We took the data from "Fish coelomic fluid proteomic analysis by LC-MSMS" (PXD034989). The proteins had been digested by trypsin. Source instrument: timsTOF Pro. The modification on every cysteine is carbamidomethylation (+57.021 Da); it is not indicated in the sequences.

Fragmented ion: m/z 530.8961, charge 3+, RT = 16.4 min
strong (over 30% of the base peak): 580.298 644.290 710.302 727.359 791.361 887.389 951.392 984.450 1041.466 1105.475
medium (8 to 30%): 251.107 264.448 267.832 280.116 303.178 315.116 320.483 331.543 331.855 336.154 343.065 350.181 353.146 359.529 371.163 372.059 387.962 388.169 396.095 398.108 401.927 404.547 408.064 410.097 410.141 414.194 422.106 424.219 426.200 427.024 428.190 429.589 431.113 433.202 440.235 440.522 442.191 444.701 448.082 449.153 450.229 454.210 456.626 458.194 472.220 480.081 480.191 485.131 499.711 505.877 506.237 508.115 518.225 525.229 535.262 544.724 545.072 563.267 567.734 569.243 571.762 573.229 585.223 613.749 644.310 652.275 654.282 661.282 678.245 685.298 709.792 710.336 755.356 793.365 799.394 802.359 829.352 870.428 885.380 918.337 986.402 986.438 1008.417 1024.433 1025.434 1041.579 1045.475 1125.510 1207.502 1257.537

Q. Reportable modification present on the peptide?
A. Reportable modification: yes; oxidation on M11.

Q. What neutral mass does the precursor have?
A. By the relation M = (m/z − 1.00728) × 3, M is 1589.666 Da.

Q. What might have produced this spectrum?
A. ATPDTGPCFGM(+15.99)HQR [99%]

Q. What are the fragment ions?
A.
m/z 303.178: y2
m/z 440.235: y3
m/z 525.229: p-NH3+++
m/z 544.724: y9-NH3++
m/z 580.298: y5-CH4SO
m/z 644.290: y5
m/z 652.275: y11-H2O++
m/z 661.282: y11++
m/z 709.792: y12++
m/z 727.359: y6-CH4SO
m/z 791.361: y6
m/z 887.389: y7-CH4SO
m/z 951.392: y7
m/z 984.450: y8-CH4SO
m/z 986.402: b10-H2O
m/z 1041.466: y9-CH4SO
m/z 1105.475: y9
m/z 1257.537: y11-CH4SO

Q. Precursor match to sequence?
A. Error -3.2 ppm vs. calculated m/z 530.8978.

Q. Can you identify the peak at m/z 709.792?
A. The annotation at m/z 709.792 is y12++, which stands for the last 12 residues (PDTGPCFGMHQR), charge 2+.

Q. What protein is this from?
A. Protein AMBP (LOC116035099, A0A8C9X698, Sander lucioperca), residues 235 to 248.

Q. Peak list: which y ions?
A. y2, y3, y5, y6, y7, y9, y11 and y12.